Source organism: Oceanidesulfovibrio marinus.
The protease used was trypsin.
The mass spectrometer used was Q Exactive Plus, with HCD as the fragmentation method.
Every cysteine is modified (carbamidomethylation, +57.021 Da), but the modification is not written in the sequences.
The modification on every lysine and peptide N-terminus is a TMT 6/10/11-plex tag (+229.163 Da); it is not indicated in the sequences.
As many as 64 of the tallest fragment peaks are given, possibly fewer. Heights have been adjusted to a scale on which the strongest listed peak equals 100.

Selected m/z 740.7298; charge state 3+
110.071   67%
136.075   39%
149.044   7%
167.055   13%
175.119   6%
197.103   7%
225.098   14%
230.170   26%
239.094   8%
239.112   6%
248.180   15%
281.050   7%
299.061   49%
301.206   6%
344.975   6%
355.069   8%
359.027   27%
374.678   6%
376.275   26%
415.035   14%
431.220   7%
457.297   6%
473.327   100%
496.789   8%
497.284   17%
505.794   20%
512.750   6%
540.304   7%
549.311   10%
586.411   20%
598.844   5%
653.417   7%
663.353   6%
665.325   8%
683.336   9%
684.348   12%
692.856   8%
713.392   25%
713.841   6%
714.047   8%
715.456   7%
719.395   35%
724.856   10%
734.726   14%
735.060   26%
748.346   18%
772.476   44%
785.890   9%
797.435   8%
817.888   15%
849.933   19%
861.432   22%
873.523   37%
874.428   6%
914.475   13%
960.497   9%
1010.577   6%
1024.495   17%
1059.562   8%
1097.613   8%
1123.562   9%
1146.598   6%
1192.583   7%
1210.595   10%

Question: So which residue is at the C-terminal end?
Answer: Lysine, symbol K.

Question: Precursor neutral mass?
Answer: A neutral mass of 2219.168 Da follows from (m/z − 1.00728) × 3.

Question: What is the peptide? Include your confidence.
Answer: AM(ox)ANDLYVSHTGELPK
Match probability: 99%

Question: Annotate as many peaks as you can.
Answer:
m/z 110.071: immonium H
m/z 136.075: immonium Y
m/z 197.103: int SH-CO
m/z 225.098: int SH
m/z 230.170: cleaved tag
m/z 239.112: int HT
m/z 301.206: b1
m/z 376.275: y1
m/z 473.327: y2
m/z 496.789: y7-H2O^2+
m/z 497.284: y7-NH3^2+
m/z 505.794: y7^2+
m/z 540.304: y8-H2O^2+
m/z 549.311: y8^2+
m/z 586.411: y3
m/z 598.844: y9^2+
m/z 665.325: b10-H2O^2+
m/z 684.348: b5-CH4SO
m/z 715.456: y4
m/z 719.395: precursor-CH4SO^3+
m/z 724.856: b11^2+
m/z 734.726: precursor-H2O^3+
m/z 735.060: precursor-H2O^3+ isotope
m/z 748.346: b5
m/z 772.476: y5
m/z 797.435: b6-CH4SO
m/z 817.888: b13^2+
m/z 861.432: b6
m/z 873.523: y6
m/z 874.428: b14^2+
m/z 960.497: y15^2+
m/z 1010.577: y7
m/z 1024.495: b7
m/z 1059.562: b8-CH4SO
m/z 1097.613: y8
m/z 1123.562: b8
m/z 1146.598: b9-CH4SO
m/z 1192.583: b9-H2O
m/z 1210.595: b9

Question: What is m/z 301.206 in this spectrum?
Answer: That's b1 at m/z 301.206, in other words the first residue (A), charge 1+.

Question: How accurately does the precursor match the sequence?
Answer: Error +0.6 ppm vs. calculated m/z 740.7293.

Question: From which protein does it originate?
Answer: Glucan biosynthesis protein D (E8L03_05290, A0ABX6NCQ1), residues 53 to 68 (other genes whose proteins hold it: 1).